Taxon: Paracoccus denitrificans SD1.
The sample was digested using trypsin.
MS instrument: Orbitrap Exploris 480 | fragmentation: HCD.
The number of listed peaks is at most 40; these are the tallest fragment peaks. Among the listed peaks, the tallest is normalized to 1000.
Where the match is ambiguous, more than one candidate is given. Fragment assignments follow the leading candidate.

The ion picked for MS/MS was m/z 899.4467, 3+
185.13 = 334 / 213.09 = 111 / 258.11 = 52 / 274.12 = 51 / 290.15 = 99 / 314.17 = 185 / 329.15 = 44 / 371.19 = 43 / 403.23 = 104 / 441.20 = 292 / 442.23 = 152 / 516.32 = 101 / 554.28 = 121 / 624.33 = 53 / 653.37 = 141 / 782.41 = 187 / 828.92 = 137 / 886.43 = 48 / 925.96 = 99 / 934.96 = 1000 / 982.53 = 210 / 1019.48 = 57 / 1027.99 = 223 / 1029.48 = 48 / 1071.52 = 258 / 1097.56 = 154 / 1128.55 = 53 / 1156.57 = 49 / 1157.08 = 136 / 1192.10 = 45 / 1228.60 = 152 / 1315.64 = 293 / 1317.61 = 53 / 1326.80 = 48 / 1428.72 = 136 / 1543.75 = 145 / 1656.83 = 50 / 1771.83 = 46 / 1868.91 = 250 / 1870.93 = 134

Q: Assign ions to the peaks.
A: 934.96 -> y16^2, 185.13 -> b2, 1315.64 -> y11, 441.20 -> internal-PDLD, 1071.52 -> y18^2, 1868.91 -> y16, 1027.99 -> y17^2, 982.53 -> y8, 782.41 -> y6, 314.17 -> b3, 1097.56 -> y9, 442.23 -> b5, 1228.60 -> y10, 1543.75 -> y13, 653.37 -> y5, 828.92 -> y14^2, 1428.72 -> y12, 554.28 -> internal-PDLDL, 213.09 -> internal-PD, 403.23 -> y3, 516.32 -> y4, 925.96 -> y16-H2O^2, 290.15 -> y2, 1019.48 -> y17-NH3^2, 624.33 -> b7-H2O, 258.11 -> internal-EAG, 274.12 -> internal-SW, 1656.83 -> y14, 1156.57 -> y20^2, 886.43 -> y15^2, 1771.83 -> y15, 1192.10 -> y21^2, 371.19 -> internal-IEAG

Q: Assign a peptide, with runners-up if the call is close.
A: AIEAGLSWPDLDLSMDSIEHLIDR
Estimated confidence: 99%
Other candidates: n/a

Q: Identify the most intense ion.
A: m/z 934.96 = y16^2; the last 16 residues (PDLDLSMDSIEHLIDR), charge 2+.

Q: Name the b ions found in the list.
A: b2, b3 and b5.